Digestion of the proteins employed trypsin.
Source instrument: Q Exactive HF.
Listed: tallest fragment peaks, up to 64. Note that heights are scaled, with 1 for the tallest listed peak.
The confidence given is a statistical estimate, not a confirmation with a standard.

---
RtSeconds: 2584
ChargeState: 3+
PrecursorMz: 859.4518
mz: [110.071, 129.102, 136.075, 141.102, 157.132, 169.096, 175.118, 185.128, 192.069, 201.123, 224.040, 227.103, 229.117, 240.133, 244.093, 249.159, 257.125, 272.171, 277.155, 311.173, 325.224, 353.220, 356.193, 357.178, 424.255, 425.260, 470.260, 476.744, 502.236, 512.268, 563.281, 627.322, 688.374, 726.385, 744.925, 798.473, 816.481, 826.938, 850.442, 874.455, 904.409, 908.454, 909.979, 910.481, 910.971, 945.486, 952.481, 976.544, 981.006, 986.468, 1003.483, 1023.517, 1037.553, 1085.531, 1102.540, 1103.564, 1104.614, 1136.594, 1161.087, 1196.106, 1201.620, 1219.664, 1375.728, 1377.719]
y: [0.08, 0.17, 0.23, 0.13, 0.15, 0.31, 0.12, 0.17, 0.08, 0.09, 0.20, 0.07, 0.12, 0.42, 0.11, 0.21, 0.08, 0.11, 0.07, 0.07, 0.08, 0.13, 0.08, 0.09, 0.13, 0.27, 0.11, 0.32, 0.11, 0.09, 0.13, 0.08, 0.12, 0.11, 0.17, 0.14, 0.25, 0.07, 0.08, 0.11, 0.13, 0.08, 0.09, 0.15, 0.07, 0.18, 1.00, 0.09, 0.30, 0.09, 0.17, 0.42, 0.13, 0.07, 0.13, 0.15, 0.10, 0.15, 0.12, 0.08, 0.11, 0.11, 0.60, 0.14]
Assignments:
y1 +R: 175.118
y3 +HI: 425.260
y5 +SD: 627.322
y6 +V: 726.385
y8 +PE: 952.481
y8²⁺: 476.744
y9 +A: 1023.517
y9²⁺: 512.268
y10 +I: 1136.594
y13 +PAA: 1375.728
y13²⁺: 688.374
b2 +YI: 277.155
b8: 904.409
b9 +V: 1003.483
b10 +V: 1102.540
b11 +V: 1201.620
b4-H2O: 502.236
b9-NH3: 986.468
b10-NH3: 1085.531
a2: 249.159
internal-PA-CO: 141.102
internal-AI-CO: 157.132
internal-PA: 169.096
internal-AI: 185.128
internal-EV-CO: 201.123
internal-PE: 227.103
internal-EV: 229.117
internal-PAA: 240.133
internal-NE: 244.093
internal-QGA: 257.125
internal-PAAI: 353.220
internal-GAQV: 356.193
internal-INE: 357.178
internal-PAAIA: 424.255
imm H: 110.071
imm Y: 136.075
Putative peptide: YINEQGAQVVVPAAIAPEVSDHIR
P(correct): 99%
Mods: none; Elemental formula: C114H182N32O36; Monoisotopic mass: 2575.3395 Da; Error: -2.3 ppm; Backbone bonds with an ion: 12 of 23; Residues the ladder does not order: Y1-I2, N3-Q8, P12-A14, P17-E18, S20-D21, H22-I23